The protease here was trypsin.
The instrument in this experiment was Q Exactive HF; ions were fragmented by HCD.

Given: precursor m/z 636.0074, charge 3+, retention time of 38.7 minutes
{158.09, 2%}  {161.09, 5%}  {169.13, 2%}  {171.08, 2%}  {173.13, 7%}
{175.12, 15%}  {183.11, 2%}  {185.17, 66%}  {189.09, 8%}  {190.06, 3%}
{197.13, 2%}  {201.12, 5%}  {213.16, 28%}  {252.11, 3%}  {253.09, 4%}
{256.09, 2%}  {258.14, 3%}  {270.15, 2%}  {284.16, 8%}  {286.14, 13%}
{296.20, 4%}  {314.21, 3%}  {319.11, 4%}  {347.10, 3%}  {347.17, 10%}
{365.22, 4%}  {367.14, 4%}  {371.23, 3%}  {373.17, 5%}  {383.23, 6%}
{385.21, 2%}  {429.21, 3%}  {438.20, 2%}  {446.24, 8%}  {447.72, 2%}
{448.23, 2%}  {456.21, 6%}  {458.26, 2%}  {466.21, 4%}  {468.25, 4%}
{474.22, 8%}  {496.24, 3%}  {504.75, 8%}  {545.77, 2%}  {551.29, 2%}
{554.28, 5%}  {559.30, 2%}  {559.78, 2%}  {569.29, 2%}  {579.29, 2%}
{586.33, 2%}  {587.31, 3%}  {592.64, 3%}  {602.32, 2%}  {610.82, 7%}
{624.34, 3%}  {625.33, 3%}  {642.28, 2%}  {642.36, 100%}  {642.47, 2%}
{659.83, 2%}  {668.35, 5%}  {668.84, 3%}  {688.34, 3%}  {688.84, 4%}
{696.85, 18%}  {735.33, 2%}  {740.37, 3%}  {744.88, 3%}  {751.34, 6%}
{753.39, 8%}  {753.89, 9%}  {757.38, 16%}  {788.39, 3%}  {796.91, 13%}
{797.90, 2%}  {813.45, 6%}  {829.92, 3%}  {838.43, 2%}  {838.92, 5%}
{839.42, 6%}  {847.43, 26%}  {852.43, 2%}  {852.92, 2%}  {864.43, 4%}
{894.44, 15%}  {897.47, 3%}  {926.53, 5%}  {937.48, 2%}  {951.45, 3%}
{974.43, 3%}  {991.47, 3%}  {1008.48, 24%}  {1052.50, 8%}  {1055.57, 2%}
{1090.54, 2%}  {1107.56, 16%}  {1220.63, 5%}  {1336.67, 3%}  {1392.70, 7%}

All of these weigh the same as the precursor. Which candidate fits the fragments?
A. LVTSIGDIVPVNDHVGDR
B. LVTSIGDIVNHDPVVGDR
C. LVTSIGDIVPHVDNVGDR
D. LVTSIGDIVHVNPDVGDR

B (LVTSIGDIVNHDPVVGDR). Matched b and y ions per candidate: 17 for A, 20 for B, 17 for C and 17 for D.

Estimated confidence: 0.99
Identified fragments: 158.09 y1-NH3; 161.09 TS-CO internal; 169.13 PV-CO internal; 171.08 TS-H2O internal; 173.13 VT-CO internal; 175.12 y1; 183.11 VT-H2O internal; 185.17 a2; 189.09 TS internal; 197.13 PV internal; 201.12 VT internal; 213.16 b2; 252.11 NH internal; 253.09 HD internal; 258.14 SIG internal; 286.14 IGD internal; 296.20 b3-H2O; 314.21 b3; 347.17 y3; 367.14 NHD internal; 373.17 SIGD internal; 383.23 b4-H2O; 385.21 GDIV internal; 429.21 y4-NH3; 446.24 y4; 447.72 y8++; 448.23 y8++ isotope; 466.21 VNHD internal; 468.25 PVVGD internal; 504.75 y9++; 545.77 y10-NH3++; 554.28 y10++; 610.82 y11++; 625.33 y6-NH3; 642.36 y6; 659.83 y12-NH3++; 688.34 y13-NH3++; 688.84 y13-NH3++ isotope; 696.85 y13++; 744.88 y14-NH3++; 753.39 y14++; 753.89 y14++ isotope; 757.38 y7; 788.39 y15-NH3++; 796.91 y15++; 838.92 y16-NH3++; 839.42 y16-NH3++ isotope; 847.43 y16++; 894.44 y8; 991.47 y9-NH3; 1008.48 y9; 1107.56 y10; 1220.63 y11; 1392.70 y13